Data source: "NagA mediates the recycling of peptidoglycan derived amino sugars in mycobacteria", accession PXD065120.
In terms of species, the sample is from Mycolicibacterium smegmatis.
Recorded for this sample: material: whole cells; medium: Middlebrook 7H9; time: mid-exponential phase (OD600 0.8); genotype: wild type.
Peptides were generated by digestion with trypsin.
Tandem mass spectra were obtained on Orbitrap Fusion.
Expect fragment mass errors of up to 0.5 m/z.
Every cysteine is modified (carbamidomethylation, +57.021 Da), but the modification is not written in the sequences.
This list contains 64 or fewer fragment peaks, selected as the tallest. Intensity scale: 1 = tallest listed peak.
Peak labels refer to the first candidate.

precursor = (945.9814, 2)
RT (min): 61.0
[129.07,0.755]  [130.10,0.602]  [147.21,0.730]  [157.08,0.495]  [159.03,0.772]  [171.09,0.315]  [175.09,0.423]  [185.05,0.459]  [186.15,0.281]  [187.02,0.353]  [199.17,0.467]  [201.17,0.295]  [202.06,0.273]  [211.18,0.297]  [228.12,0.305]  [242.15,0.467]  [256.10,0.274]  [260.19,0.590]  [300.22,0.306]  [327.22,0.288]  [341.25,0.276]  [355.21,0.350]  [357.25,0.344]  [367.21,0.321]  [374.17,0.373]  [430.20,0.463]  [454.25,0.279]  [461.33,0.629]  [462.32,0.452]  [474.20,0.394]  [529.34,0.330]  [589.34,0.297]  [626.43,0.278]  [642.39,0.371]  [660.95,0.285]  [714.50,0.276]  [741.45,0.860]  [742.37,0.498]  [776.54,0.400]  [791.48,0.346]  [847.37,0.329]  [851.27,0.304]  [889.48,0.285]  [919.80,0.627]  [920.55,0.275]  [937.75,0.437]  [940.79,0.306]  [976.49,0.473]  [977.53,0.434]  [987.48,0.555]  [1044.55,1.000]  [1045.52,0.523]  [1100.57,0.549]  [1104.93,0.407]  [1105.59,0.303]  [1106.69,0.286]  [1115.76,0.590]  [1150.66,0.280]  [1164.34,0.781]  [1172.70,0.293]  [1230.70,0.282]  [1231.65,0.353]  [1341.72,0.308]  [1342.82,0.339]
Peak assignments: {"147.21": "y1 +K", "260.19": "y2 +L", "374.17": "y3 +N", "461.33": "y4 +S", "847.37": "y7 +WAE", "1150.66": "y10 +STD", "228.12": "b2 +AR", "430.20": "b4 +SD", "529.34": "b5 +V", "642.39": "b6 +L", "741.45": "b7 +V", "1044.55": "b10 +STD", "1230.70": "b11 +W", "129.07": "y1-H2O", "211.18": "b2-NH3", "159.03": "imm(W)", "742.37": "b7 isotope", "1045.52": "b10 isotope"}
Peptide call: ARSDVLVSTDWAESNLK - confident
Formula: C81H131N23O29
Error: -0.0 ppm
Intensity explained: 35%
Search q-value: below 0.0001